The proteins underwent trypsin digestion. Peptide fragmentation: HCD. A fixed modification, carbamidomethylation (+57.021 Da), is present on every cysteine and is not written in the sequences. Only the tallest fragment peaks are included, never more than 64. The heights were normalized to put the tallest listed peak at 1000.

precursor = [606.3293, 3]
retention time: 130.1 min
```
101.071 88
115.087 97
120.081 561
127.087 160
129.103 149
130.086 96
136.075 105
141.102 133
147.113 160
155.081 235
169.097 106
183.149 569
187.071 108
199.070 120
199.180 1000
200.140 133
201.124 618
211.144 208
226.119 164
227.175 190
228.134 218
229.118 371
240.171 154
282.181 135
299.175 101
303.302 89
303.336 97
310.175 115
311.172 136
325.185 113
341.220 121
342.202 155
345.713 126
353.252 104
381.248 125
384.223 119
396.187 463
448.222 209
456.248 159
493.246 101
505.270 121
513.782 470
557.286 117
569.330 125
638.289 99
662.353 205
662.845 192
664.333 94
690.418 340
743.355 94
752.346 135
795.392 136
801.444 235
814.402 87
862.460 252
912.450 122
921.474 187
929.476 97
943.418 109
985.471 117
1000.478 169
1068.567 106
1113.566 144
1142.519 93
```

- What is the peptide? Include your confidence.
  {"DILNLASEVGDPALVYK": 0.99}

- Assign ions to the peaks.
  {"y_1-H2O": 129.10, "y_1-NH3": 130.09, "imm(Y)": 136.08, "y_1": 147.11, "a_2": 201.12, "b_2": 229.12, "internal-PAL": 282.18, "y_2": 310.18, "internal-ILN": 341.22, "b_3": 342.20, "y_6^2": 345.71, "internal-PALV": 381.25, "b_4": 456.25, "b_5": 569.33, "y_6": 690.42, "y_8": 862.46}

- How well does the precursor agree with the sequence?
  m/z calculated: 606.3279. Resulting error: +2.3 ppm.

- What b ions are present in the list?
  b2, b3, b4 and b5.